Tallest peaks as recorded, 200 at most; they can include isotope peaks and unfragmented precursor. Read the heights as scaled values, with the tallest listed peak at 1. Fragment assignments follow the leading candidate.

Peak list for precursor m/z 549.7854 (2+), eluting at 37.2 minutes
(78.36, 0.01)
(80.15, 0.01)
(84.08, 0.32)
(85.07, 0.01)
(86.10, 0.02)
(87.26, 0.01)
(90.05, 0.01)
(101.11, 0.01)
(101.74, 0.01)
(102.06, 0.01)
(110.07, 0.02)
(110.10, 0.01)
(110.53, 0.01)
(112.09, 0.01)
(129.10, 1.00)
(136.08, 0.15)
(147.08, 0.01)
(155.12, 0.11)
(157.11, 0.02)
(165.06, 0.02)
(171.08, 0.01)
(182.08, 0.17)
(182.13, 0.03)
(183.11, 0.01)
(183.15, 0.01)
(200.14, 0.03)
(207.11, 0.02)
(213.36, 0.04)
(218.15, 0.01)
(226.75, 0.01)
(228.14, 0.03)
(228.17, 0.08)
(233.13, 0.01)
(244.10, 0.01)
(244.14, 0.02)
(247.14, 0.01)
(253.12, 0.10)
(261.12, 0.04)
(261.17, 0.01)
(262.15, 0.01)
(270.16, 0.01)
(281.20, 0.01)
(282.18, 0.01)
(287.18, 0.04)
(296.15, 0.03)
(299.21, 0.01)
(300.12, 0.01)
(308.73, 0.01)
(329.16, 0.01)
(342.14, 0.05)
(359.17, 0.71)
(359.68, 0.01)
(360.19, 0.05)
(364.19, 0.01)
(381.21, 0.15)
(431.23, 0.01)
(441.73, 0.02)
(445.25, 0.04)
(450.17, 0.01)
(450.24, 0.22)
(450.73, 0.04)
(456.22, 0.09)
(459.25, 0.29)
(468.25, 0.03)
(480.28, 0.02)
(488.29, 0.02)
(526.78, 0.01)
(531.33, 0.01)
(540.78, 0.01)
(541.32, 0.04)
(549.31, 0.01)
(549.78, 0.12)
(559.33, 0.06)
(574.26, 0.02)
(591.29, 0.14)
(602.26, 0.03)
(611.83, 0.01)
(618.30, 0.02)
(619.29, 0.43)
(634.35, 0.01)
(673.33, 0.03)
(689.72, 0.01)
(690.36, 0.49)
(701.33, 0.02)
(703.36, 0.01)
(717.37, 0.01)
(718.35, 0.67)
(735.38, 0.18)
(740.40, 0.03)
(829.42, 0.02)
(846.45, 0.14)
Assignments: y1 +Y = 182.08, y2 +A = 253.12, y3 +K = 381.21, y4 +V = 480.28, y6 +PY = 740.40, b2 +RS = 244.14, b3 +D = 359.17, b4 +P = 456.22, b5 +Y = 619.29, b6 +V = 718.35, b6 2+ = 359.68, b7 +K = 846.45, b8 2+ +A = 459.25, b3-NH3 = 342.14, b5-NH3 = 602.26, b6-NH3 = 701.33, b7-NH3 = 829.42, b8-H2O 2+ = 450.24, b8-NH3 2+ = 450.73, a5 = 591.29, a6 = 690.36, prec-H2O 2+ = 540.78, prec 2+ = 549.78, int KA = 200.14, int VK = 228.17, int PY-CO = 233.13, int PY = 261.12, int SDP = 300.12, int PYV = 360.19, int PYVK = 488.29, immonium K-NH3 = 84.08, immonium K = 101.11, immonium R-NH3 = 112.09, immonium Y = 136.08
Peptide: RSDPYVKAY - 99%
PTMs: none; Formula: C50H75N13O15; Calculated mass: 1097.5506 Da; Precursor error: +5.2 ppm; Matched intensity: 69%; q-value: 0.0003; Source protein: Synaptotagmin-like protein 2 (SYTL2, Q9HCH5); Residues: 664-672

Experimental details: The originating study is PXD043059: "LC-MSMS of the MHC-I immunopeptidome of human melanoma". The sample is from Homo sapiens. No protease was added before measurement. Instrument: orbitrap.